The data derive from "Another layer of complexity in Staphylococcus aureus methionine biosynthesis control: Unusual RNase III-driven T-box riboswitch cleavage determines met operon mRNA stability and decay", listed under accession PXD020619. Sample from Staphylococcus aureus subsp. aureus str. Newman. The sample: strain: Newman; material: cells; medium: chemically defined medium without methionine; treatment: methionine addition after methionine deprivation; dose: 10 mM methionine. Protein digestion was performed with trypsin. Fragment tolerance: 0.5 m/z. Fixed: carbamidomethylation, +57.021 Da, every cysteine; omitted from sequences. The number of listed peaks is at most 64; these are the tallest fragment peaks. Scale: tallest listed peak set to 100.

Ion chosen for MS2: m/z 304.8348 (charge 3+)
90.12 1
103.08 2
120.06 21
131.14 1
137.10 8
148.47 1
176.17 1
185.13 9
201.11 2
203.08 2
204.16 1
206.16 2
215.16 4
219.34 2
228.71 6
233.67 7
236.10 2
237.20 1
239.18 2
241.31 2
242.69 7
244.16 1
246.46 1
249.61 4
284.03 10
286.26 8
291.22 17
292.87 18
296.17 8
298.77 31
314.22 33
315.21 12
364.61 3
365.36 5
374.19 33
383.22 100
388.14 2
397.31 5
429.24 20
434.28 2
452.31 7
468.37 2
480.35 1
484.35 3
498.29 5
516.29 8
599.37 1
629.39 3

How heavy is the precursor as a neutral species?
With 1.00728 as the proton mass, (m/z − 1.00728) × 3 = 911.483 Da.

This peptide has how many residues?
The peptide is 7 residues long.

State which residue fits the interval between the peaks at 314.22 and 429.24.
The gap equals 115.02 and corresponds to aspartate (D), which has a residue mass of 115.03.

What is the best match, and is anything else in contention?
FK[+8.0142]ISDER[+10.0083]
Est. probability: 0.99

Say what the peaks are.
185.13 is y1+, 314.22 is y2+, 429.24 is y3+, 215.16 is y3++, 516.29 is y4+, 629.39 is y5+, 383.22 is y6++, 397.31 is b3+, 484.35 is b4+, 242.69 is b4++, 599.37 is b5+, 296.17 is y2-H2O+, 498.29 is y4-H2O+, 249.61 is y4-H2O++, 233.67 is b4-H2O++, 291.22 is b5-H2O++, 298.77 is precursor-H2O+++, 120.06 is immonium F

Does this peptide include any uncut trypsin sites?
No missed sites.

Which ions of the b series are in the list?
b3, b4 and b5.

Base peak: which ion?
That's y6++ at m/z 383.22, in other words the last 6 residues (KISDER), charge 2+.

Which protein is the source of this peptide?
Ribitol-5-phosphate cytidylyltransferase 1 (tarI1, Q99WW8), residues 68 to 74.